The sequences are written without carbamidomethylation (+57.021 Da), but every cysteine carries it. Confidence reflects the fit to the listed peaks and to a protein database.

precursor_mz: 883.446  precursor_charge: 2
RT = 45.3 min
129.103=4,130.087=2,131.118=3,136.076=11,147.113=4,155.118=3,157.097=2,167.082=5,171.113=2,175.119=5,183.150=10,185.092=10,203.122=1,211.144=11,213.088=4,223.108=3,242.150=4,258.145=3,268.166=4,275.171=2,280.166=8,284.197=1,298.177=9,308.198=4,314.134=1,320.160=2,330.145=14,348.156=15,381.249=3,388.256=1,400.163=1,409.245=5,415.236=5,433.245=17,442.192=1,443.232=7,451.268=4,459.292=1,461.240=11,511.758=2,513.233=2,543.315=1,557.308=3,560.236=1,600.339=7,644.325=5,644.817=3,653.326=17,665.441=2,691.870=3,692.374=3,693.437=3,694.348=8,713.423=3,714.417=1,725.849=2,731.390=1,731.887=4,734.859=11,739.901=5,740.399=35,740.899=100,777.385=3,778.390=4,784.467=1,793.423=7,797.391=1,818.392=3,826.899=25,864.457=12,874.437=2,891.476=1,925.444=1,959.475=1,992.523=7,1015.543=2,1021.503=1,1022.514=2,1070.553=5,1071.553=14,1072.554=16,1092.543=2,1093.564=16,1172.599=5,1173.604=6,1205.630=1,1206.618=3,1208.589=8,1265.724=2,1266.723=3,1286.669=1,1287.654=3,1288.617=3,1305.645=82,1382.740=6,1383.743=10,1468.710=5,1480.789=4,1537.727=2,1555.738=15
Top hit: IPSYPDTQAVNEYLR
Match probability: 99%
Molecular formula: C79H120N20O26; Intensity explained: 54%; Organism: Homo sapiens
Assigned peaks:
m/z 136.076: Y immonium
m/z 157.097: internal PS-CO
m/z 167.082: internal PS-H2O
m/z 171.113: internal AV
m/z 175.119: y1
m/z 183.150: a2
m/z 185.092: internal PS
m/z 211.144: b2
m/z 213.088: internal PD
m/z 280.166: b3-H2O
m/z 298.177: b3
m/z 314.134: internal PDT
m/z 330.145: internal PSY-H2O
m/z 348.156: internal PSY
m/z 433.245: a4
m/z 442.192: internal PDTQ
m/z 443.232: b4-H2O
m/z 451.268: y3
m/z 461.240: b4
m/z 513.233: internal PDTQA
m/z 560.236: internal PSYPD
m/z 644.325: y11-H2O^2
m/z 644.817: y11-NH3^2
m/z 653.326: y11^2
m/z 694.348: y5
m/z 725.849: y12-H2O^2
m/z 734.859: y12^2
m/z 793.423: y6
m/z 818.392: y14-NH3^2
m/z 826.899: y14^2
m/z 864.457: y7
m/z 874.437: parent-H2O^2
m/z 992.523: y8
m/z 1093.564: y9
m/z 1208.589: y10
m/z 1288.617: y11-NH3
m/z 1305.645: y11
m/z 1468.710: y12
m/z 1537.727: y13-H2O
m/z 1555.738: y13

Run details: Species: Homo sapiens. Fragmentation used: HCD.